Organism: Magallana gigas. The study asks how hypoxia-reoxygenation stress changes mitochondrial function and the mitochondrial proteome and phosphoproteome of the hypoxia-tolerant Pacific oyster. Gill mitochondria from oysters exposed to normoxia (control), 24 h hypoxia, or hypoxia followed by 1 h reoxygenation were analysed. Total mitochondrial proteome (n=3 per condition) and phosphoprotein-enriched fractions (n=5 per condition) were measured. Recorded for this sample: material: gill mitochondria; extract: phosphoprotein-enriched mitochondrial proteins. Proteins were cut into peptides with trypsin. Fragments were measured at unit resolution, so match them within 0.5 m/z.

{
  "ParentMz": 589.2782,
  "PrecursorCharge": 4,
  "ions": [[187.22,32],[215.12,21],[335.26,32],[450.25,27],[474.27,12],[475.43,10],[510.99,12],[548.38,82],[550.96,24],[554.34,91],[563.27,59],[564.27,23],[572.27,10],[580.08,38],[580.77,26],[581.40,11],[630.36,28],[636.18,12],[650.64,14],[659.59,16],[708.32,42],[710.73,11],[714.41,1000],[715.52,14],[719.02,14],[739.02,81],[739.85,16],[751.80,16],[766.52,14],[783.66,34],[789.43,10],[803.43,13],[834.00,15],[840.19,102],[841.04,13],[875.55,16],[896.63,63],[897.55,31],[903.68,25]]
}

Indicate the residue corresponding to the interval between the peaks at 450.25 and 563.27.
The spacing comes out at 113.02. That corresponds to leucine or isoleucine (L/I), residue mass 113.08.

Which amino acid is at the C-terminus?
Arginine, symbol R.

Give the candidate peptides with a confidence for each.
TLYKNEEGC(+57.02)VAHEFIIDC(+57.02)R
How sure: 0.99
Alternatives: none found

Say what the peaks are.
187.22 is a2+ | 215.12 is b2+ | 335.26 is y2+ | 450.25 is y3+ | 548.38 is b9++ | 554.34 is b14-H2O+++ | 563.27 is y4+ | 564.27 is y4+ M+1 | 580.77 is y9++ | 630.36 is y10++ | 714.41 is y17+++ | 739.02 is y12++ | 840.19 is b14++ | 896.63 is b15++

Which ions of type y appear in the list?
y2, y3, y4, y9, y10, y12 and y17.

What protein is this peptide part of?
glycine dehydrogenase (aminomethyl-transferring) (CGI_10021361, K1RG52), residues 1064 to 1082; number of other genes with the same peptide: 1.

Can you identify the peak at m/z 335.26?
m/z: 335.26 | Ion: y2+ | Description: the last 2 residues (CR), charge 1+